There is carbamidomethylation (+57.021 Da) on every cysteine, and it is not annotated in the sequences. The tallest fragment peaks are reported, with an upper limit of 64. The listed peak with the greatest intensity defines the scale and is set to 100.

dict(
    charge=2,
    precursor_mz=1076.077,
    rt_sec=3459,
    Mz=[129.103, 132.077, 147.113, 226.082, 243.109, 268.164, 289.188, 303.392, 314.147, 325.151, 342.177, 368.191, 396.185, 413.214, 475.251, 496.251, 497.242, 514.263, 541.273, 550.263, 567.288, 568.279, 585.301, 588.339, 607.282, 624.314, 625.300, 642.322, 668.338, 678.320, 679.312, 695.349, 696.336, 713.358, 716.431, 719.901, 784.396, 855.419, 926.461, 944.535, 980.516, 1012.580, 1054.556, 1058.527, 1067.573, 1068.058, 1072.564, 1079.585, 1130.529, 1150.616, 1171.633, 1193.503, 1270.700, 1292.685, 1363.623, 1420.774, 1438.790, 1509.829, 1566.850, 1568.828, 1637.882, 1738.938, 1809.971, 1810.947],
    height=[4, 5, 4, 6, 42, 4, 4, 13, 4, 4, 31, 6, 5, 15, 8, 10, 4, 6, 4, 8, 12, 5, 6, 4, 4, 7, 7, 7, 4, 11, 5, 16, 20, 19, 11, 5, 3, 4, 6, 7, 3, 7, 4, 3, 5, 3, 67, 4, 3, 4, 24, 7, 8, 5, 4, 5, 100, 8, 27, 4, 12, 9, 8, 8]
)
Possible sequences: {"NQVATAGAPAVVPSGDKIGEAAK": 0.99}
Modified residues: none; Calculated mass: 2150.1331 Da; Bond coverage: 15 of 22; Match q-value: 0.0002; Order not fixed by the main ion series: N1-Q2, P9-A10, P13-D16, G19-E20
Interpreted peaks: {"147.11": "y1", "289.19": "y3", "475.25": "y5", "588.34": "y6", "716.43": "y7", "1072.56": "y11", "1171.63": "y12", "1270.70": "y13", "1438.79": "y15", "719.90": "y15 2+", "1509.83": "y16", "1566.85": "y17", "1637.88": "y18", "1738.94": "y19", "1809.97": "y20", "243.11": "b2", "342.18": "b3", "413.21": "b4", "514.26": "b5", "585.30": "b6", "642.32": "b7", "713.36": "b8", "980.52": "b11", "1079.59": "b12", "129.10": "y1-H2O", "1054.56": "y11-H2O", "1420.77": "y15-H2O", "226.08": "b2-NH3", "325.15": "b3-NH3", "396.19": "b4-NH3", "496.25": "b5-H2O", "567.29": "b6-H2O", "624.31": "b7-H2O", "625.30": "b7-NH3", "695.35": "b8-H2O", "696.34": "b8-NH3", "268.16": "int(PAV)"}

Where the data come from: Digestion was done with trypsin. Dissociation method: HCD.